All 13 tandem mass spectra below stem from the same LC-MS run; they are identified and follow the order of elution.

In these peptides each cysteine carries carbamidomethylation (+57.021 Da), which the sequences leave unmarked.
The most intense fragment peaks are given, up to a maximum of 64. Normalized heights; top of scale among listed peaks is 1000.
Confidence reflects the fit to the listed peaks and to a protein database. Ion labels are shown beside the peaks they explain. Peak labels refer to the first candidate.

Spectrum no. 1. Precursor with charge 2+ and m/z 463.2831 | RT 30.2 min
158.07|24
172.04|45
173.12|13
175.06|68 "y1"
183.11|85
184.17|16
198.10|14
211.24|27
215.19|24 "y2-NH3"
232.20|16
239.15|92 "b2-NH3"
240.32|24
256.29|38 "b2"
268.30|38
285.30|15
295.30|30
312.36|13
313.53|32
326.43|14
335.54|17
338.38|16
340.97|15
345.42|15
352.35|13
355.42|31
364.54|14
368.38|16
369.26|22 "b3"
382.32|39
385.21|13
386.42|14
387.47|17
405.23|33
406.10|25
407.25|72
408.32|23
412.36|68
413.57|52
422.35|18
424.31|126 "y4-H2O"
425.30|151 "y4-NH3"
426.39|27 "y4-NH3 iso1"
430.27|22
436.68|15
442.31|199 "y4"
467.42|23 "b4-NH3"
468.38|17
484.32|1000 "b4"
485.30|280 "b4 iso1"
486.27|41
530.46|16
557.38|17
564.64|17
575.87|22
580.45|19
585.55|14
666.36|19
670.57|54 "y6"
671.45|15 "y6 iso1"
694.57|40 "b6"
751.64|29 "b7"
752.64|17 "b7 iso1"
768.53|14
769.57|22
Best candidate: VRLDPIGR (prob. 0.99)
Formula: C40H72N14O11
Matched intensity: 65%
Cleavages seen: 5 of 7
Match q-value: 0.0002

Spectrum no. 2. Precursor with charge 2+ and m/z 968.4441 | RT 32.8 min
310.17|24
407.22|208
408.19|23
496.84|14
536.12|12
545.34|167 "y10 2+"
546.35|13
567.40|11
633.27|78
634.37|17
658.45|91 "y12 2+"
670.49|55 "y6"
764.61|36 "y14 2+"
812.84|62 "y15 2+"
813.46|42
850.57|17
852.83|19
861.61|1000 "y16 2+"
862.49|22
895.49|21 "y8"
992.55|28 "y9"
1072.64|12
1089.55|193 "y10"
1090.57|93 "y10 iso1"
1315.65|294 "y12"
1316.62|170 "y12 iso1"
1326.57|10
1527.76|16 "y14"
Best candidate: [Acetyl]-GDPPPDPEPPPQPSSSHR (prob. 0.90)
Formula: C83H122N24O30
Matched intensity: 81%
Cleavages seen: 8 of 17
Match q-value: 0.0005
Source protein: Radial spoke head 6 homolog A (RSPH6A, A0A287AGL6)
Organism: Sus scrofa

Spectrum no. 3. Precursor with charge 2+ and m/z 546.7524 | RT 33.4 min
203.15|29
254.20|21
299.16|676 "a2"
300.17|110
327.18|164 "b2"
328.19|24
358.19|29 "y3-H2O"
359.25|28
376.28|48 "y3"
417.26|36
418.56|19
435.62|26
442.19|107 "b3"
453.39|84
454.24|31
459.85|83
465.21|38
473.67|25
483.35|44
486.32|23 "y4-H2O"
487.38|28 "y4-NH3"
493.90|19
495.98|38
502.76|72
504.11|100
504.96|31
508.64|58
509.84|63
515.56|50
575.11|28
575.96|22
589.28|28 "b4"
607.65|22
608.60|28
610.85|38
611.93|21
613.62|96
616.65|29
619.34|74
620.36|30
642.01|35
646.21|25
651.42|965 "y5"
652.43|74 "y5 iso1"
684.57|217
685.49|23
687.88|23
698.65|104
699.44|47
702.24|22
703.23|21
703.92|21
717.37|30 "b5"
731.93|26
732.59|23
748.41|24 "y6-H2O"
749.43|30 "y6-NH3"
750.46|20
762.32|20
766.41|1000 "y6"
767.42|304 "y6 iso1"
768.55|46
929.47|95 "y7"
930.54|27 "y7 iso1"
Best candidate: YYDFQQTK (prob. 0.99)
Formula: C51H69N11O16
Matched intensity: 64%
Cleavages seen: 5 of 7
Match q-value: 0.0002

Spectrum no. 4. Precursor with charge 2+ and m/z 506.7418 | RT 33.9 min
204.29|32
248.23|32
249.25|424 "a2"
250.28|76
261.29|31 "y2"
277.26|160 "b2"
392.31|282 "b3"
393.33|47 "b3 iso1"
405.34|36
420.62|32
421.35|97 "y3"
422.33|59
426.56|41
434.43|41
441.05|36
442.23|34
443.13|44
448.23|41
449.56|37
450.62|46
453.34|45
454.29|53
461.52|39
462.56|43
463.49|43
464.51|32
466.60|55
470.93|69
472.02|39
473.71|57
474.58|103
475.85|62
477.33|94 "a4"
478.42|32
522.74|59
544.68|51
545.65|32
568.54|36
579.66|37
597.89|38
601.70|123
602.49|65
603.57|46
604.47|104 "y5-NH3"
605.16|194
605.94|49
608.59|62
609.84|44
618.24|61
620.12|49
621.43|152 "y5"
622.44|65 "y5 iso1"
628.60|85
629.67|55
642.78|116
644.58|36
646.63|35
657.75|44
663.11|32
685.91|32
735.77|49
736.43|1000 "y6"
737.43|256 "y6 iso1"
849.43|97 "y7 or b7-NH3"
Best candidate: YLDLSCNK (prob. 0.98)
Formula: C43H69N11O15S
Matched intensity: 51%
Cleavages seen: 4 of 7
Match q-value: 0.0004

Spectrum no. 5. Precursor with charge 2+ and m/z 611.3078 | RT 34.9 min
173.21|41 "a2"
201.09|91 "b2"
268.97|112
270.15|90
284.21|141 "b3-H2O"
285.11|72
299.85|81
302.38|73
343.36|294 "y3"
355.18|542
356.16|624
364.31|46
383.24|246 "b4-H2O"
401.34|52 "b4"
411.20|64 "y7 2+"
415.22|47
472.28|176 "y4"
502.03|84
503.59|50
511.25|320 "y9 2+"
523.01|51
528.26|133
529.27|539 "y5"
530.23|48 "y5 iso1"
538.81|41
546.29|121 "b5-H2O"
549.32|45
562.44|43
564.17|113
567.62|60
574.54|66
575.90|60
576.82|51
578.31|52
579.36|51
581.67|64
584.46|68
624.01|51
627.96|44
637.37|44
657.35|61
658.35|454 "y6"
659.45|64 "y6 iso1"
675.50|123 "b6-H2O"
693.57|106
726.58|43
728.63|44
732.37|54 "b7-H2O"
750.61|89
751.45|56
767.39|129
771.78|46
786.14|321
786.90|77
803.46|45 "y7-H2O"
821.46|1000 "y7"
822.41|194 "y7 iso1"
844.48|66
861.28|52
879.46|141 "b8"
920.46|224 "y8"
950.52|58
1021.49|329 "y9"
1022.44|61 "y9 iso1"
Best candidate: SITVYEGEPAR (prob. 0.99)
Formula: C53H84N14O19
Matched intensity: 55%
Cleavages seen: 7 of 10
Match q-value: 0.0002

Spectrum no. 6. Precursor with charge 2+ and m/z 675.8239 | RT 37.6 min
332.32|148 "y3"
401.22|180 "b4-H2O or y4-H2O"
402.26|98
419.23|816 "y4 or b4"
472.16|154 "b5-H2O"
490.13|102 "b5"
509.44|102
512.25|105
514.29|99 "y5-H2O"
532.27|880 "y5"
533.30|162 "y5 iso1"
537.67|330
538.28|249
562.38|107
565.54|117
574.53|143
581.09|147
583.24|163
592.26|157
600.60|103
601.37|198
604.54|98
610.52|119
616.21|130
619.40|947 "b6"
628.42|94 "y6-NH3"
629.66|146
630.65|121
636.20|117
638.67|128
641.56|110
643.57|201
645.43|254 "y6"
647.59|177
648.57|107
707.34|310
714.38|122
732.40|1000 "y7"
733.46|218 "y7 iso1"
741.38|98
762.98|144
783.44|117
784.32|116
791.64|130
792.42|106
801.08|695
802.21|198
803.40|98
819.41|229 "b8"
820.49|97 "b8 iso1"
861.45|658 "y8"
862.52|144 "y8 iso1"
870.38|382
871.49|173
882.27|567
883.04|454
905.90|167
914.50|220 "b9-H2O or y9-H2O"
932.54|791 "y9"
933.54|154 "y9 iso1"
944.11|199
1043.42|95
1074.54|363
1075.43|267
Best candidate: SDSEAESIISQGK (prob. 0.99)
Formula: C54H91N15O25
Matched intensity: 47%
Cleavages seen: 6 of 12
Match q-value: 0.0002

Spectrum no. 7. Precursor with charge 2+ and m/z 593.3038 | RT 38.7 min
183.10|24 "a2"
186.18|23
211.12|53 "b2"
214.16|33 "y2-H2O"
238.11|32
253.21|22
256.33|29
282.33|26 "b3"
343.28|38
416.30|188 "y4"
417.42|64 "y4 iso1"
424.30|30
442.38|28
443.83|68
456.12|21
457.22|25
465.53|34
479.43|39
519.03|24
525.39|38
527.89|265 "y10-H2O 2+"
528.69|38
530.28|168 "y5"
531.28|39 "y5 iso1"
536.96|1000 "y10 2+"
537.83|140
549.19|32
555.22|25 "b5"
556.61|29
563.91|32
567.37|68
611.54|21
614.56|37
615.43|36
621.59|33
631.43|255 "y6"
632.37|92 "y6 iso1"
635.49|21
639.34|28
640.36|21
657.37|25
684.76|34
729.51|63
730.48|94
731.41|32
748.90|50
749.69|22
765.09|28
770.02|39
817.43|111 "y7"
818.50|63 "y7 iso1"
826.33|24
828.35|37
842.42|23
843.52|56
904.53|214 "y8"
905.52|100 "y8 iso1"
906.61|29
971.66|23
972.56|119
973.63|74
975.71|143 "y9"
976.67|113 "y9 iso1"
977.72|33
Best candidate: IPASWTNPSGR (prob. 0.99)
Formula: C52H80N16O16
Matched intensity: 62%
Cleavages seen: 7 of 10
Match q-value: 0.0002

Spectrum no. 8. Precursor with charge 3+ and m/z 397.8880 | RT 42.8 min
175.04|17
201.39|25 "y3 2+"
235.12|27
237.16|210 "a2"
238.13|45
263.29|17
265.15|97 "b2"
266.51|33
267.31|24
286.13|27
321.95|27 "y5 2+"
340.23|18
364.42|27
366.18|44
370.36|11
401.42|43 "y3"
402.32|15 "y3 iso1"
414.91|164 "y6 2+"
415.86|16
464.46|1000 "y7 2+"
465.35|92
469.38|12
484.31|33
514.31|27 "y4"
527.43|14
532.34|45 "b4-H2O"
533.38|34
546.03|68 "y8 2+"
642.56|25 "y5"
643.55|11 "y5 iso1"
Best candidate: TYVWKIPER (prob. 0.99)
Formula: C57H86N14O14
Matched intensity: 78%
Cleavages seen: 6 of 8
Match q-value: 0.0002

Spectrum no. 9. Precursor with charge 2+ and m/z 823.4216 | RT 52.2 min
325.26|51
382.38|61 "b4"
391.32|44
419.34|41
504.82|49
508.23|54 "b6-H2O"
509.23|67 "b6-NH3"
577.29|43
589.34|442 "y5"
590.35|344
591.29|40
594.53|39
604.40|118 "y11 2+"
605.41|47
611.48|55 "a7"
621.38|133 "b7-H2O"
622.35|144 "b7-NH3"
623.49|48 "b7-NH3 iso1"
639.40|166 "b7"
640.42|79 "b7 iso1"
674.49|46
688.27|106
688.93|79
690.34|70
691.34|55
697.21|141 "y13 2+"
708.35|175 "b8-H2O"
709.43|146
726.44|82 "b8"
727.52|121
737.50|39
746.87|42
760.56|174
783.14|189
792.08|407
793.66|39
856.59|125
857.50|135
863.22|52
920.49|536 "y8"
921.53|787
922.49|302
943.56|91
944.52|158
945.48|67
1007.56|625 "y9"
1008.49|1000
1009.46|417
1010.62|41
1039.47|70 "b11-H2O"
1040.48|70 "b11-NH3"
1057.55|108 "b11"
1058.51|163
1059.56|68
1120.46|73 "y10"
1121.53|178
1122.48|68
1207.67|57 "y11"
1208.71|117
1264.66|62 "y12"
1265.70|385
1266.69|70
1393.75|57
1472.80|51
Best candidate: GPVQGSISPSM[Oxidation]PGFLR (prob. 0.99)
Formula: C72H116N20O22S
Matched intensity: 34%
Cleavages seen: 7 of 15
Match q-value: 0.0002

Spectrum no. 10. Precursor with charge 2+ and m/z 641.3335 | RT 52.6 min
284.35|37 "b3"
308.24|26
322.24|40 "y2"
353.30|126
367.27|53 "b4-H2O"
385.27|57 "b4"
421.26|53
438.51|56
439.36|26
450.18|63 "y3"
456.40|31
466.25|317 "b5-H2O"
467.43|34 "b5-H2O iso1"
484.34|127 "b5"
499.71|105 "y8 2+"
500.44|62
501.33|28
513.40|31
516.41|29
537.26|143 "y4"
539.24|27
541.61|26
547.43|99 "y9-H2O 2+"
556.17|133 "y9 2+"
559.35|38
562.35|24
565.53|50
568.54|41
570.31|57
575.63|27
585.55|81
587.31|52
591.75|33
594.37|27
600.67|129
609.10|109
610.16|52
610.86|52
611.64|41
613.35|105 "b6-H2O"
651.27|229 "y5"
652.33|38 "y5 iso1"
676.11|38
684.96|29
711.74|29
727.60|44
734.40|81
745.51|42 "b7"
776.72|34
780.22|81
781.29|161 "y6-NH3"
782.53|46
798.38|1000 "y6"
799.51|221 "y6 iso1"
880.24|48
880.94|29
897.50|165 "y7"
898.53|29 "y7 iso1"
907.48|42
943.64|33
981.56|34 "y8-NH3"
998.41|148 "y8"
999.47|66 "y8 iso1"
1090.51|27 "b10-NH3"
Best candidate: GLITVFNSQM[Oxidation]R (prob. 0.99)
Formula: C55H92N16O17S
Matched intensity: 65%
Cleavages seen: 8 of 10
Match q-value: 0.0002

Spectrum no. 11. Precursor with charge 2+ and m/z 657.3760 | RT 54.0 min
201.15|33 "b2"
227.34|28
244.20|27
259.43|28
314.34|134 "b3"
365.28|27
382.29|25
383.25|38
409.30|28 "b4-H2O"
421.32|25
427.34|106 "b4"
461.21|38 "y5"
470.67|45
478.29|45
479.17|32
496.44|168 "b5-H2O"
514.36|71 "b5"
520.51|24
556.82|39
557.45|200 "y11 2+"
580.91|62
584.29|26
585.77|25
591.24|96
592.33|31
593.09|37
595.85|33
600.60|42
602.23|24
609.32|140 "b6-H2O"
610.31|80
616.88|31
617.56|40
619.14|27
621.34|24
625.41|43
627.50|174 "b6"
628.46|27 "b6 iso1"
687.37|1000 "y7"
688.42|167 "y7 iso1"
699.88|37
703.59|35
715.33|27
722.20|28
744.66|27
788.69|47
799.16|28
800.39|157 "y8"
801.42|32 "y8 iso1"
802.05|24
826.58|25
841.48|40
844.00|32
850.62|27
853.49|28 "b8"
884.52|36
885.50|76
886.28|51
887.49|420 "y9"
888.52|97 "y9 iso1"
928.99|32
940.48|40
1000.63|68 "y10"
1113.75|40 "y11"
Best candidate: TVLISLPEGGATR (prob. 0.99)
Formula: C57H100N16O19
Matched intensity: 66%
Cleavages seen: 6 of 12
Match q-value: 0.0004

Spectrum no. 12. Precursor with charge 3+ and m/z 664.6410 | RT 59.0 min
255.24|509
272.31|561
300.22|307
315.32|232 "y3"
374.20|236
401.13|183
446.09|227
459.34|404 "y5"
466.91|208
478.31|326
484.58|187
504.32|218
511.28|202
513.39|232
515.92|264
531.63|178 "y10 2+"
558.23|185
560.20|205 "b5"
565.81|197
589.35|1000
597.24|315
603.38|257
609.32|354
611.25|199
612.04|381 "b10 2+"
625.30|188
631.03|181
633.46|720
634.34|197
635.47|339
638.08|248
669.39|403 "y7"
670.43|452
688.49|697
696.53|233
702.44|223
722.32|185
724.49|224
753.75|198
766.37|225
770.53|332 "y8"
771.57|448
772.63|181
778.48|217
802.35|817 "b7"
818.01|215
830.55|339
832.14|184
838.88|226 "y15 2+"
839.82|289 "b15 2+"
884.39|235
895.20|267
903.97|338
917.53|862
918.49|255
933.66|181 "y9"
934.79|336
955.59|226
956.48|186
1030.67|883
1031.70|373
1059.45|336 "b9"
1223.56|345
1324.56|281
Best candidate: DAEEDIEEQYTPIGSPAK (prob. 0.99)
Formula: C85H130N20O35
Matched intensity: 19%
Cleavages seen: 9 of 17
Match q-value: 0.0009

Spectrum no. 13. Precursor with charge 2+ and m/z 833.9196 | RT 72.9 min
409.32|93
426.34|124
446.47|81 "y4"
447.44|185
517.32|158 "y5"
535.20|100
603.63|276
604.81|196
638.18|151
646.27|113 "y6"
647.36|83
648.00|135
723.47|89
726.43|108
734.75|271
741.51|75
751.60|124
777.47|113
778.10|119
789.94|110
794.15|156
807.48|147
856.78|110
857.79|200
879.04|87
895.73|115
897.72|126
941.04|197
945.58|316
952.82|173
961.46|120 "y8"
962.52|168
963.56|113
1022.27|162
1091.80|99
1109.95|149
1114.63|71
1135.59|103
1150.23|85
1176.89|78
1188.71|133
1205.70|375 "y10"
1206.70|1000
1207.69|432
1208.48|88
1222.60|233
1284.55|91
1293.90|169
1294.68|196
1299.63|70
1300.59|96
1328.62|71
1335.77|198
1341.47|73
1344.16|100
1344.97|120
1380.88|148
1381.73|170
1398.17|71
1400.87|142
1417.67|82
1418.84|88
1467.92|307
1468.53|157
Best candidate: SLSSSPFWEEALVSK (prob. 0.90)
Formula: C76H115N17O25
Matched intensity: 8%
Cleavages seen: 5 of 14
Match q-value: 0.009

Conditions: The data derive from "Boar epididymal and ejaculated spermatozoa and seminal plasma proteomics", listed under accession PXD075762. Sample origin: Sus scrofa domesticus. Conditions of this sample: strain: Pietrain; material: ejaculated spermatozoa; health: mature fertile; fraction: gel band 3; extract: SDS extraction, SDS-PAGE in-gel tryptic digest. The peptides come from proteins digested with trypsin. Setup: LTQ Orbitrap Velos, CID. Fragment m/z values are accurate only to about 0.5.